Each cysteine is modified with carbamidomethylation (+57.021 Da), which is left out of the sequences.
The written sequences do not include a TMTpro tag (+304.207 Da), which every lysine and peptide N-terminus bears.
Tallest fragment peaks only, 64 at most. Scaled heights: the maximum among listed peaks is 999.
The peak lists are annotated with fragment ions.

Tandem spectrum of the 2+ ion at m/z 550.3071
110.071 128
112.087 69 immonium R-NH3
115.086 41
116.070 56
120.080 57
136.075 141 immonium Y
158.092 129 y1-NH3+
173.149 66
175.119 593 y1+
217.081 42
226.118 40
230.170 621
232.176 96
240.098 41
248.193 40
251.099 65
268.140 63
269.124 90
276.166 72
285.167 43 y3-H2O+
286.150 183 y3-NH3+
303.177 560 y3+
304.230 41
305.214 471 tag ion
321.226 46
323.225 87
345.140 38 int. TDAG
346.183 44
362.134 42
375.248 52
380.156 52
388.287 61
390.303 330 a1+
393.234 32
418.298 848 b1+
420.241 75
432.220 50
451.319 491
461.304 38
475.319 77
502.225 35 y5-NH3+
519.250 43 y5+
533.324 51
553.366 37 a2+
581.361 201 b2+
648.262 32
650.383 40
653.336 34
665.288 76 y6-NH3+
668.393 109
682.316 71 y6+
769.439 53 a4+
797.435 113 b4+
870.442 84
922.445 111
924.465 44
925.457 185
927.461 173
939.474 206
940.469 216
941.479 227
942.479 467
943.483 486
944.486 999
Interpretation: IYTDAGR
Confidence: 0.75
Neutral mass: 1098.600 Da

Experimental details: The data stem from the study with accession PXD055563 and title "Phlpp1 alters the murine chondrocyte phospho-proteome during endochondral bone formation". The sample analysed here came from Mus musculus. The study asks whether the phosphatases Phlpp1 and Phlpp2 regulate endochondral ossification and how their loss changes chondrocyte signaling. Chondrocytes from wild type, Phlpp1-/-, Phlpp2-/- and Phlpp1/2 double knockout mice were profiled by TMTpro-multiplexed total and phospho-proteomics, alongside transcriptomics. Recorded for this sample: material: chondrocytes; extract: total protein (unenriched); fraction: 02. Enzyme used for proteolysis: trypsin. Mass spectrometer: Orbitrap Fusion Lumos.